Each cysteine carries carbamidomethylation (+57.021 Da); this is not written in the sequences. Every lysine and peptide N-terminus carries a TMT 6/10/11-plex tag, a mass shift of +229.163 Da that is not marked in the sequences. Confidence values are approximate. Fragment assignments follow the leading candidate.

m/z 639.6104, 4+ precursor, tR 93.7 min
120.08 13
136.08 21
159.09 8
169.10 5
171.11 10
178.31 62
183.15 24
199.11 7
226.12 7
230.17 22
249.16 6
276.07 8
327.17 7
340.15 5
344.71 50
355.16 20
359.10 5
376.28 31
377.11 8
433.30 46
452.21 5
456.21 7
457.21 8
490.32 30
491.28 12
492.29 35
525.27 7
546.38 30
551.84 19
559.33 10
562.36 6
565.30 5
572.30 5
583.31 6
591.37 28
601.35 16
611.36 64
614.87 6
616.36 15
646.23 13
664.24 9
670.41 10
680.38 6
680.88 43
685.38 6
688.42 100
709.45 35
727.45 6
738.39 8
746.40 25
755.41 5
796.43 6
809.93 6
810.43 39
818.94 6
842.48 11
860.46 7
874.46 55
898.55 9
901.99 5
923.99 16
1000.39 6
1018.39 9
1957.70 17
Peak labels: y1 (376.28), y2 (433.30), y3 (546.38), y4 (709.45), b3 (559.33), b5^2 (551.84), b6^2 (616.36), b7^2 (680.88), b8^2 (746.40), b9^2 (810.43), b10^2 (874.46), b11^2 (923.99), imm Y (136.08), imm W (159.09), tag ion (230.17)
Likeliest peptide: DTIWKEEMQQVYLGK [99%]
Calculated mass: 2554.4074 Da | Mass error: +2.0 ppm | Share of listed intensity explained: 36% | Bond coverage: 11 of 14 | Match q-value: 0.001

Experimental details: The sample derives from Arabidopsis thaliana. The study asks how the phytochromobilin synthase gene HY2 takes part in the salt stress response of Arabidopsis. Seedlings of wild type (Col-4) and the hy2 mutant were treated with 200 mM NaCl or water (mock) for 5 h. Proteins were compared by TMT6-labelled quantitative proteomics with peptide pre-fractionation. The sample: strain: Col-4; material: seedlings; genotype: wild type; medium: half-strength Murashige and Skoog, 1% sucrose, agar; fraction: 5. The proteins underwent trypsin digestion. Measured on Orbitrap Fusion Lumos (HCD).